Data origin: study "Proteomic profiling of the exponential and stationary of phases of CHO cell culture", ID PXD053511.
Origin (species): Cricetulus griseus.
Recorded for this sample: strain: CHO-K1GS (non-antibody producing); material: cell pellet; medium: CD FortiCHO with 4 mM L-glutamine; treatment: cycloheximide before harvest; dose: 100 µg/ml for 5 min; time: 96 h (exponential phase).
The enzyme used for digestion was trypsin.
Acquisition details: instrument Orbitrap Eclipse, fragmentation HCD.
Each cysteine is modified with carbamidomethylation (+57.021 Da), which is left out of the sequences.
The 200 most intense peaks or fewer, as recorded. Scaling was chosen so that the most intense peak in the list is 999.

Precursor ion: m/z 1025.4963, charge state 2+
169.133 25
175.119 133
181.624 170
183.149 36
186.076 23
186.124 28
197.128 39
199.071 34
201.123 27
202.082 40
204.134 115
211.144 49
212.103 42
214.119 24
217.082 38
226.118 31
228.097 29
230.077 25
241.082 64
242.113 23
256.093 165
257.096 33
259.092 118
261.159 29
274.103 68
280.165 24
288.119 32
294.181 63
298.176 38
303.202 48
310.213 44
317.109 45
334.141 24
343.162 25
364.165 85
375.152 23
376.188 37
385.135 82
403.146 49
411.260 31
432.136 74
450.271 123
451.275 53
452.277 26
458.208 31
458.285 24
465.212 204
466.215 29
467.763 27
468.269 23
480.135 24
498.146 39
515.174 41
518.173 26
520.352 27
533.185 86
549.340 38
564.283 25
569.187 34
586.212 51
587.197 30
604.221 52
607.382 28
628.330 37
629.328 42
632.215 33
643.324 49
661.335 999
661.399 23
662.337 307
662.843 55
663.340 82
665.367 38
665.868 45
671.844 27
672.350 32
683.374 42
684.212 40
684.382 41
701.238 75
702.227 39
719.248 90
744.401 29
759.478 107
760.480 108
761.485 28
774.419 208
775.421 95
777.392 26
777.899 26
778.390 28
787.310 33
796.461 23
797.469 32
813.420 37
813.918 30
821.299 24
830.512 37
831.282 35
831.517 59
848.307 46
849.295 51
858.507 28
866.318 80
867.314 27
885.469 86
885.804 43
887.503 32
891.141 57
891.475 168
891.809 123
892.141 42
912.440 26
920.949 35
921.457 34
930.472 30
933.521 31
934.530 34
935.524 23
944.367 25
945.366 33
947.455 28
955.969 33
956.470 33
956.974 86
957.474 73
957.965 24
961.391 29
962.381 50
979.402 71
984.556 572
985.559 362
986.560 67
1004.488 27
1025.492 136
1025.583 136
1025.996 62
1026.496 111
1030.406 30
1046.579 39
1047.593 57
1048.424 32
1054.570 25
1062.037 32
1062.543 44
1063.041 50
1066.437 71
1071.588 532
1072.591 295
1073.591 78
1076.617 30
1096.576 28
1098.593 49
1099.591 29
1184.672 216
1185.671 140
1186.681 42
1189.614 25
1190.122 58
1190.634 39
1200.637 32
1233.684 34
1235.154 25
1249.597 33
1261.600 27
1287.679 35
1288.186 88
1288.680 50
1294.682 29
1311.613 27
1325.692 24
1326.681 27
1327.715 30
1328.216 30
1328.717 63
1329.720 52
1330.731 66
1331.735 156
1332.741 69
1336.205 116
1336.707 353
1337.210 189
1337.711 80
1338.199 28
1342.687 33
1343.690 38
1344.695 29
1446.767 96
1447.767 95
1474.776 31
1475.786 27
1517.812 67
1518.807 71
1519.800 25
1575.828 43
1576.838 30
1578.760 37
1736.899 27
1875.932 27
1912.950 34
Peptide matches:
#1 SNDDTADFLSPILPVTCGK (0.99)
Modified residues: only the fixed ones; Calculated mass: 2048.9725 Da; Error: +2.7 ppm; Intensity explained: 53%; Bonds covered: 16 of 18; Precursor neutral mass: 2048.978 Da
Annotation:
661.34,y6+
984.56,y9+
1071.59,y10+
985.56,y9+ M+1
662.34,y6+ M+1
1072.59,y10+ M+1
1184.67,y11+
774.42,y7+
465.21,y4+
1331.74,y12+
1185.67,y11+ M+1
1025.49,prec++
204.13,y2+
1026.50,prec++ M+2
1446.77,y13+
775.42,y7+ M+1
1447.77,y13+ M+1
719.25,b7+
533.19,b5+
364.17,y3+
663.34,y6+ M+2
866.32,b8+
1073.59,y10+ M+2
701.24,b7-H2O+
432.14,b4+
1066.44,b10+
1518.81,y14+ M+1
979.40,b9+
1332.74,y12+ M+1
986.56,y9+ M+2
1517.81,y14+
1026.00,prec++ M+1
604.22,b6+
586.21,b6-H2O+
849.30,b8-NH3+
962.38,b9-NH3+
643.32,y6-H2O+
211.14,internal PI
848.31,b8-H2O+
317.11,b3+
310.21,internal LPV
1186.68,y11+ M+2
515.17,b5-H2O+
202.08,b2+
702.23,b7-NH3+
197.13,internal PV
298.18,internal LSP
217.08,internal DT
376.19,internal DFL
183.15,internal PI-CO
199.07,internal DT-H2O
288.12,internal DTA
1048.42,b10-H2O+
887.50,y8+
411.26,internal LSPI
458.21,internal PVTC
587.20,b6-NH3+
261.16,internal FL
466.22,y4+ M+1
961.39,b9-H2O+
186.12,y2-H2O+
201.12,internal LS
520.35,internal PILPV
867.31,b8+ M+1
564.28,y5+
230.08,internal ND
1054.57,y10-NH3+
1519.80,y14+ M+2
169.13,internal PV-CO
334.14,internal ADF
280.17,internal LSP-H2O
Probable second peptide in the scan: GSEEPPVFLEIHYTGSPNASEAPLVFVGK, charge 3, m/z 1024.52; its peaks: b3+ 274.10, y3+ 303.20, b4+ 403.15, y4+ 450.27, y5+ 549.34, y7+ 759.48, y8+ 830.51, b9+ 956.47, y13+ 1328.72